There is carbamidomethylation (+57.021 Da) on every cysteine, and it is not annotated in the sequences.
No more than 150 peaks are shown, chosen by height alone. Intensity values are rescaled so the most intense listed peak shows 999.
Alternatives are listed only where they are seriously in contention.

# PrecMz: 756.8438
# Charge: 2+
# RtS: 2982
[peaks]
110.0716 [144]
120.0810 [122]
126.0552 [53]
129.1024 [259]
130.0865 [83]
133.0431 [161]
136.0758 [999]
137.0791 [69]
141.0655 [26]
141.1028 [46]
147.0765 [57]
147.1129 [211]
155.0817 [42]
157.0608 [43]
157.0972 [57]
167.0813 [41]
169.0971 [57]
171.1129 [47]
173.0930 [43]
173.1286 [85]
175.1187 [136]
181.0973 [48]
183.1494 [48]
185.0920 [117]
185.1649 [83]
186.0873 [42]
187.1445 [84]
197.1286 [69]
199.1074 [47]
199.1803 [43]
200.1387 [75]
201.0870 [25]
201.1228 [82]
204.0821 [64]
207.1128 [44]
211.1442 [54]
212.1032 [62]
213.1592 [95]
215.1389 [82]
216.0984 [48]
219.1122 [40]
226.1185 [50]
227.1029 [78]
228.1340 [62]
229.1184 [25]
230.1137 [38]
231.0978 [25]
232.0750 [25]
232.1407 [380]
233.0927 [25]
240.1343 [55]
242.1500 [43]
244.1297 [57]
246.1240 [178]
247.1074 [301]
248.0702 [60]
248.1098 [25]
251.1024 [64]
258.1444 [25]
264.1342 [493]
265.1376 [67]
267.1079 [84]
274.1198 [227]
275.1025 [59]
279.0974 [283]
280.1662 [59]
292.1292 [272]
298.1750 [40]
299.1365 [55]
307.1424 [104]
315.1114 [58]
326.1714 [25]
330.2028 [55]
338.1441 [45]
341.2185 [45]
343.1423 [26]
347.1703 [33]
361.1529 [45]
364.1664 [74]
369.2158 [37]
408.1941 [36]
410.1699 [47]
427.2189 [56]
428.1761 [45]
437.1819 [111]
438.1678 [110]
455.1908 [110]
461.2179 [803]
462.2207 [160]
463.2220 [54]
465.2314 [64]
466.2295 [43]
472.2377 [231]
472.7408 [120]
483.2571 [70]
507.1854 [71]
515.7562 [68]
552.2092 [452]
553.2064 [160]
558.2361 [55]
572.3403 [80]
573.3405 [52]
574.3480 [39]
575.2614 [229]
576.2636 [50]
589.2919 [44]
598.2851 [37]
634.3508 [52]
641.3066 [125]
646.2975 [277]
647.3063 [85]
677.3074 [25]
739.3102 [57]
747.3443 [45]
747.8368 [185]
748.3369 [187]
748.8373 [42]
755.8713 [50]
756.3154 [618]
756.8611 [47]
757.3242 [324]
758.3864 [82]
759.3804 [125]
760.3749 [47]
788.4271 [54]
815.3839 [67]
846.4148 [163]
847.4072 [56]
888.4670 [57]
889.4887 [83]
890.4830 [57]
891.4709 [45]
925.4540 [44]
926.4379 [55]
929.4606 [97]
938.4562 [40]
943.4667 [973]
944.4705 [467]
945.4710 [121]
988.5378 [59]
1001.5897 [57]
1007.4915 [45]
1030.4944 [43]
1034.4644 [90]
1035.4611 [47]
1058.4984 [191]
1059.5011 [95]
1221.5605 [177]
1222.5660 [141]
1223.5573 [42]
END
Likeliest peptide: QYYDPSLANPGCK
Match probability: 0.99
Theoretical neutral mass: 1511.6715 Da
Explained intensity: 60%
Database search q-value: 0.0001
Source protein: High cysteine membrane protein (GL50803_0017476, A8BFC1)
Neutral mass: 1511.673 Da
Fragment assignments: 129.1024 -> y1-H2O | 130.0865 -> y1-NH3 | 133.0431 -> imm. C(cam) | 136.0758 -> imm. Y | 137.0791 -> imm. Y isotope | 147.1129 -> y1 | 155.0817 -> int(PG) | 157.0972 -> int(PS-CO) | 167.0813 -> int(PS-H2O) | 173.1286 -> int(SL-CO) | 185.0920 -> int(PS) | 186.0873 -> int(AN) | 201.1228 -> int(SL) | 212.1032 -> int(NP) | 251.1024 -> int(YD-CO) | 264.1342 -> a2 | 265.1376 -> a2 isotope | 274.1198 -> b2-H2O | 275.1025 -> b2-NH3 | 279.0974 -> int(YD) | 280.1662 -> int(PSL-H2O) | 292.1292 -> b2 | 298.1750 -> int(PSL) | 307.1424 -> y2 | 315.1114 -> int(PGC) | 364.1664 -> y3 | 369.2158 -> int(PSLA) | 437.1819 -> b3-H2O | 438.1678 -> b3-NH3 | 455.1908 -> b3 | 461.2179 -> y4 | 462.2207 -> y4 isotope | 463.2220 -> y4 2nd isotope | 472.2377 -> y9 2+ | 472.7408 -> y9 2+ isotope | 483.2571 -> int(PSLAN) | 552.2092 -> b4-H2O | 558.2361 -> y5-NH3 | 575.2614 -> y5 | 576.2636 -> y5 isotope | 646.2975 -> y6 | 647.3063 -> y6 isotope | 747.8368 -> parent-H2O 2+ | 748.3369 -> parent-NH3 2+ | 748.8373 -> parent-NH3 2+ isotope | 759.3804 -> y7 | 846.4148 -> y8 | 925.4540 -> y9-H2O | 926.4379 -> y9-NH3 | 943.4667 -> y9 | 944.4705 -> y9 isotope | 945.4710 -> y9 2nd isotope | 1034.4644 -> b9-H2O | 1035.4611 -> b9-H2O isotope | 1058.4984 -> y10 | 1059.5011 -> y10 isotope | 1221.5605 -> y11 | 1222.5660 -> y11 isotope

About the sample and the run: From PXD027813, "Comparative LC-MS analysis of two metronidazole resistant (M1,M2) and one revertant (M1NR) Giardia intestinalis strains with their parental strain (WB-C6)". The sample comes from Giardia lamblia ATCC 50803. Sample details: material: trophozoite cells; medium: TYI-S-33; strain: WB-C6; genotype: parental, metronidazole sensitive. The protease here was trypsin. Fragment spectra were generated by HCD and measured on Q Exactive Plus.